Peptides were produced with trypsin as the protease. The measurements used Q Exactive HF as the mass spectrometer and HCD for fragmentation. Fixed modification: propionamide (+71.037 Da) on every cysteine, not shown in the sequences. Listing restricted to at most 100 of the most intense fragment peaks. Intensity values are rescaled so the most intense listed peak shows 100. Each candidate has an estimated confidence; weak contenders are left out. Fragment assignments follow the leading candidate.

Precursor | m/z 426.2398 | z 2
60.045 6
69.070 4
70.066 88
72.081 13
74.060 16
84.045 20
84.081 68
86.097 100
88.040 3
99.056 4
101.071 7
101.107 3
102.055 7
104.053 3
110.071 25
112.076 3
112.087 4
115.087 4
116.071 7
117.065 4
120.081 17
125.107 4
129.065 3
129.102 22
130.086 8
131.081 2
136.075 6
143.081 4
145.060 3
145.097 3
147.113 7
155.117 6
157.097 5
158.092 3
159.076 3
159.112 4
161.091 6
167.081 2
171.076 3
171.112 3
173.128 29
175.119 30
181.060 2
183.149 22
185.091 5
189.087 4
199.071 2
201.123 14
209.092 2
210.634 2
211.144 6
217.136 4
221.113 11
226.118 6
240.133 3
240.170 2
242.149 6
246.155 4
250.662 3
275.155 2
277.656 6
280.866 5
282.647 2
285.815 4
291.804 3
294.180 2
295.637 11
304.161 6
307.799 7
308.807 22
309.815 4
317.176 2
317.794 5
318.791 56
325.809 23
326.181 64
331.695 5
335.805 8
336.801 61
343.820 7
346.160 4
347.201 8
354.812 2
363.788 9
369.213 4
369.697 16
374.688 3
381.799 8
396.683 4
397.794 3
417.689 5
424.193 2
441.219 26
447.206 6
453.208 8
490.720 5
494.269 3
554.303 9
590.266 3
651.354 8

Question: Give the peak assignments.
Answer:
ion	m/z
Imm-L/I	86.097
Imm-P	70.066
y5(2+)	326.181
y1	175.119
a2	173.128
y3	441.219
Imm-H	110.071
Imm-E-H2O	84.045
y6(2+)	369.697
b2	201.123
y4	554.303
y5	651.354
Imm-E	102.055
Imm-S	60.045
y4(2+)	277.656
y2	304.161
Imm-R-NH3	112.087
y1-NH3	158.092
y3-NH3	424.193
y5-H2O(2+)	317.176

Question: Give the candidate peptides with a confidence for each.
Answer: LSPLHER (0.99)